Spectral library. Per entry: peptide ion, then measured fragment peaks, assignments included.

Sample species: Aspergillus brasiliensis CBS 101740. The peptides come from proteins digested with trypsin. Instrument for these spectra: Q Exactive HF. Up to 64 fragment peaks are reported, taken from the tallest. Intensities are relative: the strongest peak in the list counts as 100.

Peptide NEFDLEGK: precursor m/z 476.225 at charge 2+
{70.030, 5}
{70.066, 4}
{72.081, 8}
{84.045, 7} immonium E-18
{84.081, 23} immonium K-17
{86.097, 51} immonium L/I
{87.056, 41} a1
{88.040, 34} immonium D
{96.100, 4}
{102.055, 35} immonium E
{120.081, 49} immonium F
{129.102, 35} y1-18
{130.066, 5}
{130.086, 10} y1-17
{147.112, 18} y1
{152.965, 4}
{157.061, 15}
{171.077, 14}
{175.117, 5}
{181.061, 13}
{185.056, 14}
{186.123, 13} y2-18
{187.107, 5} y2-17
{187.144, 16}
{196.693, 4}
{198.086, 7}
{199.071, 34}
{201.123, 8} internal DL-28
{204.134, 100} y2
{215.139, 7} internal LE-28
{216.098, 76} a2
{226.082, 29} b2-18
{229.118, 11} internal DL
{231.112, 5}
{235.108, 4} internal FD-28
{243.133, 13} internal LE
{244.093, 26} b2
{259.109, 5}
{263.102, 10} internal FD
{269.091, 11}
{287.103, 15}
{311.104, 8}
{315.100, 4}
{315.166, 41} y3-18
{328.127, 5}
{329.110, 12}
{333.176, 32} y3
{339.098, 6}
{346.137, 4}
{357.106, 17}
{359.673, 5}
{374.135, 4} b3-17
{376.185, 8} internal FDL
{392.146, 5} internal EFD
{424.195, 4}
{446.261, 39} y4
{450.187, 4}
{459.195, 14}
{472.135, 5}
{505.229, 5} internal EFDL
{543.273, 5} y5-18
{561.288, 58} y5
{690.333, 4}
{708.356, 45} y6
Conf.: near certain, 99%